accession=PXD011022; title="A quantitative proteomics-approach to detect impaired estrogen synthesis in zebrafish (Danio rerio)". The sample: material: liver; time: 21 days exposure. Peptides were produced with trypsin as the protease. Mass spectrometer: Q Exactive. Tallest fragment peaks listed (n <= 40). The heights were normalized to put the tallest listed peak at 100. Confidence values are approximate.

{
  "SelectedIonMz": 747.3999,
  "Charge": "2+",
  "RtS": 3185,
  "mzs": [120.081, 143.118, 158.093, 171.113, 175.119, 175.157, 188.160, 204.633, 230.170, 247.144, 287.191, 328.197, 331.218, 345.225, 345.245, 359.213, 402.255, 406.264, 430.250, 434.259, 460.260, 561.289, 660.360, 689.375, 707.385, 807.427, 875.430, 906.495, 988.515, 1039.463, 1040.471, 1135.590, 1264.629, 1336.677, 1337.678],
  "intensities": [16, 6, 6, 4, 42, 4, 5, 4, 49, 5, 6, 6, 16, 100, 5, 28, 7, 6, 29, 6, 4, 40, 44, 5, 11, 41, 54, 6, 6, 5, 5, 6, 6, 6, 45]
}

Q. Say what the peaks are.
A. 175.12 = y1+ +R; 345.23 = y3+ +GI; 1135.59 = y10+; 359.21 = b1+ +(tmt)-E; 430.25 = b2+ +A; 561.29 = b3+ +M; 660.36 = b4+ +V; 807.43 = b5+ +F; 906.50 = b6+ +V; 158.09 = y1-NH3+; 328.20 = y3-NH3+; 331.22 = a1+; 402.26 = a2+; 143.12 = internal GI-CO; 171.11 = internal GI; 247.14 = internal VF; 120.08 = F immonium; 230.17 = intact tag

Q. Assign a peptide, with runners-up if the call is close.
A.
#1 (tmt)-EAMVFVQDGIR - 0.99

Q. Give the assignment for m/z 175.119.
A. For m/z 175.119, the assignment is y1+: the last residue (R), charge 1+.

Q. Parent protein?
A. Medium-chain acyl-CoA ligase ACSF2, mitochondrial (acsf2, Q0P4F7), residues 83 to 93.